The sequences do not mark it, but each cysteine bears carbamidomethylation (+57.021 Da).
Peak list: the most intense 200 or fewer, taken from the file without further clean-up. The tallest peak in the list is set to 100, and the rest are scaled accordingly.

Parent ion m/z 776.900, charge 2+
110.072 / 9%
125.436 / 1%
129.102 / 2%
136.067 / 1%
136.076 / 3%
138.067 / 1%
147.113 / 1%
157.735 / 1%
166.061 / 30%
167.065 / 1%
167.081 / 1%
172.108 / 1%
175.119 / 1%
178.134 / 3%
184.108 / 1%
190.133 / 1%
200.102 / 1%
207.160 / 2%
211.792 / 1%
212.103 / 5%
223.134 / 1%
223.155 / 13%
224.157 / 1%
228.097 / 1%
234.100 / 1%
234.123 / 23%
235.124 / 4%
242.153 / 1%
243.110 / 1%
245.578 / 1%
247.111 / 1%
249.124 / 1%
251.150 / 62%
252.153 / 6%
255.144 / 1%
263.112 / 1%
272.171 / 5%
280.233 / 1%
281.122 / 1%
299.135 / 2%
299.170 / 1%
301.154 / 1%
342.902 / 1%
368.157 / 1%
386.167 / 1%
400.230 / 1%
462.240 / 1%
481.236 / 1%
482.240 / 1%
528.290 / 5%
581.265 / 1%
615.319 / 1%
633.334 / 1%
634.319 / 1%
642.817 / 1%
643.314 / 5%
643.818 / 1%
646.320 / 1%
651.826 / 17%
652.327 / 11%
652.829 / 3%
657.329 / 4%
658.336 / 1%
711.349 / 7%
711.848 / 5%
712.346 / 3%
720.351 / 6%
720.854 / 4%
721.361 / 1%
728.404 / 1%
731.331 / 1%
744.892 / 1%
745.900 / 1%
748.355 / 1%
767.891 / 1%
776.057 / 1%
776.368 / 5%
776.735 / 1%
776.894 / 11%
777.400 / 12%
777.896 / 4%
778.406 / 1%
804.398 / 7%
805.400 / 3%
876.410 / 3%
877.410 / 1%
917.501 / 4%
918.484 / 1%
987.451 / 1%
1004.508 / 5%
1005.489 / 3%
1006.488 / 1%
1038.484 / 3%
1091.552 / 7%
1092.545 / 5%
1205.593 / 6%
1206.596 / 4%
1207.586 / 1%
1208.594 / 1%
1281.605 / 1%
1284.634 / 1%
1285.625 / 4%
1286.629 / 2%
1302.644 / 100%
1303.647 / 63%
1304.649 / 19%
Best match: IHPNSSLFEQQPR
Estimated confidence: firm, 99%
Elemental formula: C68H105N21O21 | Theoretical neutral mass: 1551.7794 Da | Matched intensity: 78% | From protein: Pre-mRNA-splicing factor ATP-dependent RNA helicase DHX16 (DHX16, O60231) | Neutral mass: 1551.785 Da
Identified fragments: 110.072 imm. H, 175.119 y1, 184.108 int(PN-CO), 212.103 int(PN), 223.155 a2, 224.157 a2 isotope, 251.150 b2, 252.153 b2 isotope, 255.144 y2-NH3, 272.171 y2, 281.122 int(PNS-H2O), 299.135 int(PNS), 368.157 int(EQQ-H2O), 386.167 int(EQQ), 400.230 y3, 462.240 b4, 528.290 y4, 642.817 y11-H2O 2+, 643.314 y11-NH3 2+, 643.818 y11-NH3 2+ isotope, 646.320 int(PNSSLF), 651.826 y11 2+, 652.327 y11 2+ isotope, 652.829 y11 2+ 2nd isotope, 657.329 y5, 658.336 y5 isotope, 711.349 y12-H2O 2+, 711.848 y12-H2O 2+ isotope, 712.346 y12-H2O 2+ 2nd isotope, 720.351 y12 2+, 720.854 y12 2+ isotope, 721.361 y12 2+ 2nd isotope, 767.891 p-H2O 2+, 776.894 p 2+, 777.400 p 2+ isotope, 777.896 p 2+ 2nd isotope, 804.398 y6, 805.400 y6 isotope, 1004.508 y8, 1091.552 y9, 1205.593 y10, 1206.596 y10 isotope, 1281.605 b11, 1284.634 y11-H2O, 1285.625 y11-NH3, 1286.629 y11-NH3 isotope, 1302.644 y11, 1303.647 y11 isotope, 1304.649 y11 2nd isotope

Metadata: The material is from Homo sapiens. The fragments were produced by HCD.